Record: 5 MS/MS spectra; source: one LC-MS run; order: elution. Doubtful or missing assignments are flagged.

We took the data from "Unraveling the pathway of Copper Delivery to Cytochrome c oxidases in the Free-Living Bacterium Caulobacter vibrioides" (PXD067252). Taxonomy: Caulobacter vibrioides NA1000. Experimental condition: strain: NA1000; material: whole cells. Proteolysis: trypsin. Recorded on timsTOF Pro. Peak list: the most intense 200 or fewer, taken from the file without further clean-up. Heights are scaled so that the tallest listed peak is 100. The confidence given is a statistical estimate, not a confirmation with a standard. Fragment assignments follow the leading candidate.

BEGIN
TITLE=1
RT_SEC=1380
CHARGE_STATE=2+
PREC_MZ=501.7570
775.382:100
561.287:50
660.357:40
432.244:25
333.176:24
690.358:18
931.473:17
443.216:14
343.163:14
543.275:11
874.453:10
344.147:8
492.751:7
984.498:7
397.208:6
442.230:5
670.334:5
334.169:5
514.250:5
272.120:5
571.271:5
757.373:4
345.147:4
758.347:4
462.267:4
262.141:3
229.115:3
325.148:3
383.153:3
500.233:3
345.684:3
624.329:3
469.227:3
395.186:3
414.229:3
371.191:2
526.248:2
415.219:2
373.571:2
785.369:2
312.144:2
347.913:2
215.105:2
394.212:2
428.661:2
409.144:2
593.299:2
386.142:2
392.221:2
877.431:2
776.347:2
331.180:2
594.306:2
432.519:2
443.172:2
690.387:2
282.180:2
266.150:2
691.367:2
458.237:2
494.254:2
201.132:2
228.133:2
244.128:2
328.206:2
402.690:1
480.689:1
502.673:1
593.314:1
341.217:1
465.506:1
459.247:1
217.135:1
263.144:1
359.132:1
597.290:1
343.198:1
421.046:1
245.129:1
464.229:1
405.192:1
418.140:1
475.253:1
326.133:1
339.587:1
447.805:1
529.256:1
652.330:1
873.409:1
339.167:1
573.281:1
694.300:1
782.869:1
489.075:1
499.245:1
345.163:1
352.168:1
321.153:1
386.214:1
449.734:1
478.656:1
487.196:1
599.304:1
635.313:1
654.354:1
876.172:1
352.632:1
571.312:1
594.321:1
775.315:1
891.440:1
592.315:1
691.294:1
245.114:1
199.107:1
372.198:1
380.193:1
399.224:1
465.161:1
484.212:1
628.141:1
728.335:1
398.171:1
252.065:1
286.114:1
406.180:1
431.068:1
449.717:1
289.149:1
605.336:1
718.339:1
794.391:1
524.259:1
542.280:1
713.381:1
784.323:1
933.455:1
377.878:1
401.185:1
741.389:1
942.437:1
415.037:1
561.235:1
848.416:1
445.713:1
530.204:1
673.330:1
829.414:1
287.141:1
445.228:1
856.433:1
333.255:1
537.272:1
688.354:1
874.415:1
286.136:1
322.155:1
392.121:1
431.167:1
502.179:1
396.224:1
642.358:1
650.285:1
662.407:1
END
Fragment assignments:
y2 +DK: 262.141
y3 +A: 333.176
y4 +V: 432.244
y5 +E: 561.287
y6 +V: 660.357
y7 +D: 775.382
y8 +V: 874.453
y9 +G: 931.473
b3 +AGV: 228.133
b4 +D: 343.163
b5 +V: 442.230
b6 +E: 571.271
b7 +V: 670.334
b8 +A: 741.389
y2-H2O: 244.128
y2-NH3: 245.114
y4-H2O: 414.229
y4-NH3: 415.219
y5-H2O: 543.275
y7-H2O: 757.373
y7-NH3: 758.347
y8-H2O: 856.433
b4-H2O: 325.148
b7-H2O: 652.330
a8: 713.381
p-H2O++: 492.751
internal DVE-H2O: 326.133
internal DVE: 344.147
internal GVDV: 371.191
internal VEVA: 399.224
internal VDVE: 443.216
y2 13C: 263.144
internal DVE 13C: 345.147
Proposed sequence: AGVDVEVADK (very strong, 99%)
Modifications: none; Chemical formula: C42H71N11O17; Stretches of unproven order: D9-K10

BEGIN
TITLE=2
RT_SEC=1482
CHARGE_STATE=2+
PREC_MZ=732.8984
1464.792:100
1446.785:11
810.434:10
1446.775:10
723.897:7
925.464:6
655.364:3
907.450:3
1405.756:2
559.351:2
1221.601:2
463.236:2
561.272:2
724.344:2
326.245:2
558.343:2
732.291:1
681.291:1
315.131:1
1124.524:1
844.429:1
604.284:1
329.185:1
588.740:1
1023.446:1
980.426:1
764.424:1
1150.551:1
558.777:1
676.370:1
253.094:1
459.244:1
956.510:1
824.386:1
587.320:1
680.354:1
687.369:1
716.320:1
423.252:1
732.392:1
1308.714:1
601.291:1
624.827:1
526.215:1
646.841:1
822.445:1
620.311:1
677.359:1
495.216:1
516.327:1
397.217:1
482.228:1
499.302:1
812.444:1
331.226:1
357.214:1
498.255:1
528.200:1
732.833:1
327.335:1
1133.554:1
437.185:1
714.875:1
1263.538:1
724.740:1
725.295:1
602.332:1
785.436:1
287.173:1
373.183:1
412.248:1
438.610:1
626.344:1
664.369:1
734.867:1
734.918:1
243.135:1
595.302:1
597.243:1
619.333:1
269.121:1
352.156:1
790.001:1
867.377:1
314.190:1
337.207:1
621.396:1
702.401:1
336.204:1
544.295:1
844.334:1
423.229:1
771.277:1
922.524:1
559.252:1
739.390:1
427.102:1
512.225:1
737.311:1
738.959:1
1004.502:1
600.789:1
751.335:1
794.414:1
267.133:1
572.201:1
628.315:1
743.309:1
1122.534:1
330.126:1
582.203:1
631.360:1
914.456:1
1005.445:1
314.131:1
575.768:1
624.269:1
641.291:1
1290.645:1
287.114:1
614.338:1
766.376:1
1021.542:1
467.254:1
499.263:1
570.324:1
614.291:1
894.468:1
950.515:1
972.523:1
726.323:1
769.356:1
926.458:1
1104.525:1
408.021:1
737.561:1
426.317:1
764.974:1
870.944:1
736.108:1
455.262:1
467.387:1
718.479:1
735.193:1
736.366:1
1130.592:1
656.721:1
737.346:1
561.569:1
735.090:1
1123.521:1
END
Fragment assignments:
y2 +RR: 331.226
y4 +IN: 558.343
y6 +HD: 810.434
y7 +D: 925.464
y7++: 463.236
y11++: 676.370
b3 +ILV: 326.245
b6 +VDD: 655.364
b8 +HD: 907.450
y2-NH3: 314.190
y8-NH3: 1023.446
y8-NH3++: 512.225
y9-NH3: 1122.534
y9-H2O++: 561.272
y10-NH3: 1221.601
p-H2O++: 723.897
p: 1464.792
internal DINR: 499.263
Proposed sequence: ILVVDDHDINRR (strong, 90%)
Modifications: none; Chemical formula: C62H105N21O20; Stretches of unproven order: L2-V3, V4-D5, H7-D8, I9-N10

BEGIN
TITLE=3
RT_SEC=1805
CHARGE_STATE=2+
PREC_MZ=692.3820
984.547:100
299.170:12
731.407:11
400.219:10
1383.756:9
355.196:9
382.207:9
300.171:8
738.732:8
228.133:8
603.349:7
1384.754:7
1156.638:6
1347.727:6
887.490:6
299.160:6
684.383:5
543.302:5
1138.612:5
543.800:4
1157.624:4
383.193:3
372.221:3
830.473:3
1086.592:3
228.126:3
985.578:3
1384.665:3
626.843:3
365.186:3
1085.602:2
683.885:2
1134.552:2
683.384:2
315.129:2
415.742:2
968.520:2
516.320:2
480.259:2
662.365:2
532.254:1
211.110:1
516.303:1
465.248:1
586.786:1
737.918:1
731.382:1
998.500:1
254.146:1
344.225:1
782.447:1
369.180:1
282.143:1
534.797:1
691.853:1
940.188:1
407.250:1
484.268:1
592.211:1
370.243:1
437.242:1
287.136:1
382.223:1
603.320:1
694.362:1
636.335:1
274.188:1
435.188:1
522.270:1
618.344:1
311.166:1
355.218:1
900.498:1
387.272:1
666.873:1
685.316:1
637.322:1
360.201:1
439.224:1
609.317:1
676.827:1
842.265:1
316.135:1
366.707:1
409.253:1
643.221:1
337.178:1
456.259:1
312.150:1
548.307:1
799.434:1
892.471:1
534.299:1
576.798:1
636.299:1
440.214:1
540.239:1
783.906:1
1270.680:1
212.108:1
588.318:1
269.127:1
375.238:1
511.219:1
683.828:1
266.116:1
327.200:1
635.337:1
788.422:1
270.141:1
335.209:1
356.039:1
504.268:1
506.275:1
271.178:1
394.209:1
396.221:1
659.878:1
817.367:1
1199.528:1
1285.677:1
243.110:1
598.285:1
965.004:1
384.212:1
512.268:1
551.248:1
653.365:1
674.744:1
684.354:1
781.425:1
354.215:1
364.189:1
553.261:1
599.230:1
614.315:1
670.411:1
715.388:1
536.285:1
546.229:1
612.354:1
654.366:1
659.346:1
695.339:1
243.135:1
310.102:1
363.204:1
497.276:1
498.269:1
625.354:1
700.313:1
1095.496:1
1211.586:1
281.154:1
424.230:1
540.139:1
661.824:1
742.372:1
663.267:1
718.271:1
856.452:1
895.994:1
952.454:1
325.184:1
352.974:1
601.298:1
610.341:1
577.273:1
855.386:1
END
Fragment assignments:
y2 +VR: 274.188
y3 +L: 387.272
y4 +E: 516.320
y5 +S: 603.349
y6 +Q: 731.407
y7 +V: 830.473
y7++: 415.742
y8 +G: 887.490
y9 +P: 984.547
y10 +T: 1085.602
y10++: 543.302
y11 +A: 1156.638
y12 +N: 1270.680
b2 +LN: 228.133
b3 +A: 299.170
b4 +T: 400.219
b5 +P: 497.276
b7 +GV: 653.365
b8 +Q: 781.425
y3-NH3: 370.243
y9-NH3++: 484.268
y10-H2O++: 534.299
y10-NH3++: 534.797
y11-H2O: 1138.612
y12-H2O++: 626.843
b2-NH3: 211.110
b3-NH3: 282.143
b4-H2O: 382.207
b4-NH3: 383.193
b6-H2O: 536.285
b7-NH3: 636.335
a3: 271.178
p-H2O++: 683.384
p: 1383.756
internal EL: 243.135
internal NAT-H2O: 269.127
internal NAT: 287.136
internal TPGV: 355.196
internal PGVQSE: 598.285
y10++ 13C: 543.800
p-H2O++ 13C: 683.885
p 13C: 1384.754
Proposed sequence: LNATPGVQSELVR (very strong, 99%)
Modifications: none; Chemical formula: C59H102N18O20; Stretches of unproven order: V12-R13

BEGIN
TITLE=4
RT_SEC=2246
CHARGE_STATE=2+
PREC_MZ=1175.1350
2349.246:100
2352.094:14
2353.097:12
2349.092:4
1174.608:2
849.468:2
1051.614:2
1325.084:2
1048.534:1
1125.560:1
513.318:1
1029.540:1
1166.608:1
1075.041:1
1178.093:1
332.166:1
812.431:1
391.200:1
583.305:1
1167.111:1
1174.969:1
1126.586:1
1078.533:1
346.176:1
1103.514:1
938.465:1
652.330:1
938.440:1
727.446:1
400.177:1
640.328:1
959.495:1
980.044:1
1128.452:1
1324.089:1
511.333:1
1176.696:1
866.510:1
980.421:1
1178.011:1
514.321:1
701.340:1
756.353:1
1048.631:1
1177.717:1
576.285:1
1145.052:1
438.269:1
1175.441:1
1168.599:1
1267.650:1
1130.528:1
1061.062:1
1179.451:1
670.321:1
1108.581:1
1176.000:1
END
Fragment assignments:
y4: 513.318
y6 +LT: 727.446
y10: 1051.614
y19++: 980.044
b3 +FKD: 391.200
b5 +QG: 576.285
p-NH3++: 1166.608
p: 2349.246
y4 13C: 514.321
p-NH3++ 13C: 1167.111
Proposed sequence: FKDQGVHANAVMPGGILTPLQR (weak, 60%); anything else (weak, 40%)

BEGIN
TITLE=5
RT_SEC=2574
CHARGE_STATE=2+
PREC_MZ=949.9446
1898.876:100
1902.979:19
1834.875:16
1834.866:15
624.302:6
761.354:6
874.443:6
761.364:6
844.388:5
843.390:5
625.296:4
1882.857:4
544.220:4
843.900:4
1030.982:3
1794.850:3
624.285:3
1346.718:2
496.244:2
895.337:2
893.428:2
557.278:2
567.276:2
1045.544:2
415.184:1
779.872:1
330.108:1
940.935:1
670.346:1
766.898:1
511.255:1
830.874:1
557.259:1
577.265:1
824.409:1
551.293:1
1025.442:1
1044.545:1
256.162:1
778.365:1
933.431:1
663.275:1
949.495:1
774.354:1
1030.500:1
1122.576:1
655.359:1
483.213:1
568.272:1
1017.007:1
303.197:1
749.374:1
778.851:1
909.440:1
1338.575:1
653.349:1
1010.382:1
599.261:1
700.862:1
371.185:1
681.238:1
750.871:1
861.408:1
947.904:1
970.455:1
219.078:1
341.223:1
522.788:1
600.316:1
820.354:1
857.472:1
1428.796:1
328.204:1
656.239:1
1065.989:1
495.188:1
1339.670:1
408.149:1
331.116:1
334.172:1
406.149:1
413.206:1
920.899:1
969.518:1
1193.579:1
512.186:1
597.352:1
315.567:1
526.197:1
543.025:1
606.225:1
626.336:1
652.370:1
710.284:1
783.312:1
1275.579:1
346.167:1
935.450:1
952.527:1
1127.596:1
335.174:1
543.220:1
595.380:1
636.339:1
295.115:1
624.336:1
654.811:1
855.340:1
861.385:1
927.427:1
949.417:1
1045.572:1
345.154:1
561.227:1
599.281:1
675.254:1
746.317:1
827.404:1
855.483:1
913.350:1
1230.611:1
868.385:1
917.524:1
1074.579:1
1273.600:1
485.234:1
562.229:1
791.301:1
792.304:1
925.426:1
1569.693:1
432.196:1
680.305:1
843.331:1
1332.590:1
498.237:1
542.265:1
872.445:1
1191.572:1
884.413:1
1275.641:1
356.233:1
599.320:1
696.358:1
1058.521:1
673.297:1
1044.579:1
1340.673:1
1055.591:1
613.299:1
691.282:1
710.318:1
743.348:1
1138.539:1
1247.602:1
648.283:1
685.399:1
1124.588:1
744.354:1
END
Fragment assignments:
y4: 496.244
y5 +A: 567.276
y6 +G: 624.302
y7 +H: 761.354
y8 +I: 874.443
y10 +GL: 1044.545
y10++: 522.788
y11 +M(+15.99): 1191.572
y15++: 843.390
b3 +NVM: 345.154
b4 +S: 432.196
b5 +E: 561.227
b7 +FM(+15.99): 855.340
b9 +GL: 1025.442
b10 +I: 1138.539
b11 +H: 1275.579
b12 +G: 1332.590
y7-H2O: 743.348
y9-H2O: 969.518
y16-NH3++: 884.413
b5-H2O: 543.220
b6-NH3: 691.282
b8-NH3: 895.337
b16-NH3++: 868.385
p-H2O++: 940.935
p: 1898.876
y7-H2O 13C: 744.354
y10 13C: 1045.544
Proposed sequence: NVMSEFM(+15.99)GLIHGAYDAK (weak, 50%); NVM(+15.99)SEFMGLIHGAYDAK (weak, 40%)
Localization is not certain.